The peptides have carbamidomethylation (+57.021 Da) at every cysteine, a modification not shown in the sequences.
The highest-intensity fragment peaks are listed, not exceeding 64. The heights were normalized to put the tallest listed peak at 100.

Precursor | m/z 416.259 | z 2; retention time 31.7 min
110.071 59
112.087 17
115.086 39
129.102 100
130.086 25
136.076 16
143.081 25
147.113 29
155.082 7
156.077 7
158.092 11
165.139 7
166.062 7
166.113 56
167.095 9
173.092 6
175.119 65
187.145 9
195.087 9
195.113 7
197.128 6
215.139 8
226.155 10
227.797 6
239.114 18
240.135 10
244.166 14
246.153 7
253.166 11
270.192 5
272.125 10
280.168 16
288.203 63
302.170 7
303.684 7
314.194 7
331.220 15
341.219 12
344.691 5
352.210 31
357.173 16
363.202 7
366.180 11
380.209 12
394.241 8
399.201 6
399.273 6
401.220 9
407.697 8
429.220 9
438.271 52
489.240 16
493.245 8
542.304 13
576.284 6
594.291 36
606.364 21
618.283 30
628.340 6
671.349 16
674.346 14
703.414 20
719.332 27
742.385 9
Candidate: KPPAPPPK 99%
Molecular formula: C40H66N10O9
Calculated mass: 830.5014 Da
Intensity explained: 30%
Matched peaks:
147.113: y(1)
244.166: y(2)
341.219: y(3)
438.271: y(4)
606.364: y(6)
303.684: y(6)²⁺
703.414: y(7)
352.210: y(7)²⁺
226.155: b(2)
394.241: b(4)
246.153: b(5)²⁺
129.102: y(1)-H2O
130.086: y(1)-NH3
363.202: PPAP internal

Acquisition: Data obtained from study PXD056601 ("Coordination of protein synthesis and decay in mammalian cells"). In terms of species, the sample is from Mus musculus. The protease here was trypsin. MS2 spectra: HCD, acquired on Orbitrap Exploris 480.